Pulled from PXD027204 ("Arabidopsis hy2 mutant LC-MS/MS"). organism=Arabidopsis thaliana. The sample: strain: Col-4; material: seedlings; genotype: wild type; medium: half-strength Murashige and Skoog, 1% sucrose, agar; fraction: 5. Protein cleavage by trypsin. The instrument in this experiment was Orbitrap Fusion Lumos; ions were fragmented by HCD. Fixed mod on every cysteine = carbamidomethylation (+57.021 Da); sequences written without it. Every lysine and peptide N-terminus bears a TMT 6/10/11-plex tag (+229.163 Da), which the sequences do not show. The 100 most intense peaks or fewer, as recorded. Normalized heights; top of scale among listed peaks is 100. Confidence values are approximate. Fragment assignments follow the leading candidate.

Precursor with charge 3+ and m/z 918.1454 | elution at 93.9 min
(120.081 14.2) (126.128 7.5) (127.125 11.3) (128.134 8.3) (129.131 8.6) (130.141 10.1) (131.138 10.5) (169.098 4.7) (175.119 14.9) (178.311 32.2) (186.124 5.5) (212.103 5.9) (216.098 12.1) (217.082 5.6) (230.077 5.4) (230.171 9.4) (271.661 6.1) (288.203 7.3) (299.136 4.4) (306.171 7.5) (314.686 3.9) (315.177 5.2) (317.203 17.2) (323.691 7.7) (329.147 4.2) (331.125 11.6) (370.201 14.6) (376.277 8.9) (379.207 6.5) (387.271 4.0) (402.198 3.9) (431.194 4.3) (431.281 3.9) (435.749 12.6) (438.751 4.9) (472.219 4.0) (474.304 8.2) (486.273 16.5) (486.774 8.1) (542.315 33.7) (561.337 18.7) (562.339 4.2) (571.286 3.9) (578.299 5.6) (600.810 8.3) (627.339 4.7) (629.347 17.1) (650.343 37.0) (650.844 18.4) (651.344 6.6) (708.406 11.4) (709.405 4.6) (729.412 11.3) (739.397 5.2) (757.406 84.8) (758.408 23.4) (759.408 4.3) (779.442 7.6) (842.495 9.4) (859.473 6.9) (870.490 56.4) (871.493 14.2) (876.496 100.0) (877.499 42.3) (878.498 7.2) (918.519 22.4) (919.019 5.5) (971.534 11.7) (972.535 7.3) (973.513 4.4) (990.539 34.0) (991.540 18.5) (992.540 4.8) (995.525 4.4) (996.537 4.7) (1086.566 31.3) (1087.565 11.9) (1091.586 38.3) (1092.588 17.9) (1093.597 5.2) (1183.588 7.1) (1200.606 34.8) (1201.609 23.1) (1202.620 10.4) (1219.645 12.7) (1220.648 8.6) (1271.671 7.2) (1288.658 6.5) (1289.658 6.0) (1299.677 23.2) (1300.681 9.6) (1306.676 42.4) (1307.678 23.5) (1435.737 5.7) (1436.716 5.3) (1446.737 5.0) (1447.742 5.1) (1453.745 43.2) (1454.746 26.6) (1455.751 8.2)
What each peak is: 175.119 y1 +R, 288.203 y2 +L, 387.271 y3 +V, 474.304 y4 +S, 561.337 y5 +S, 708.406 y6 +F, 779.442 y7 +A, 876.496 y8 +P, 438.751 y8(2+), 990.539 y9 +N, 1091.586 y10 +T, 1219.645 y11 +Q, 1306.676 y12 +S, 1453.745 y13 +F, 317.203 b1 +S, 542.315 b3 +PQ, 629.347 b4 +S, 757.406 b5 +Q, 870.490 b6 +I, 971.534 b7 +T, 1086.566 b8 +D, 1200.606 b9 +N, 1299.677 b10 +V, 1446.737 b11 +F, 859.473 y8-NH3, 973.513 y9-NH3, 1288.658 y12-H2O, 1435.737 y13-H2O, 1436.716 y13-NH3, 739.397 b5-H2O, 1183.588 b9-NH3, 729.412 a5, 842.495 a6, 169.098 int(PA), 212.103 int(NP), 216.098 int(QS), 217.082 int(TD), 230.077 int(DN), 329.147 int(DNV), 331.125 int(TDN), 120.081 immonium F, 230.171 cleaved tag, 126.128 tag reporter, 127.125 tag reporter, 128.134 tag reporter, 129.131 tag reporter, 130.141 tag reporter, 131.138 tag reporter, 562.339 y5 13C, 709.405 y6 13C, 758.408 b5 13C, 759.408 b5 13C2, 871.493 b6 13C, 877.499 y8 13C, 878.498 y8 13C2, 972.535 b7 13C, 991.540 y9 13C, 992.540 y9 13C2, 1087.565 b8 13C, 1092.588 y10 13C, 1093.597 y10 13C2, 1201.609 b9 13C, 1202.620 b9 13C2, 1220.648 y11 13C, 1289.658 y12-H2O 13C, 1300.681 b10 13C, 1307.678 y12 13C, 1447.742 b11 13C, 1454.746 y13 13C, 1455.751 y13 13C2
Best match: SPQSQITDNVFSQTNPAFSSVLR
Confidence: 0.99
Alternative assignments: none
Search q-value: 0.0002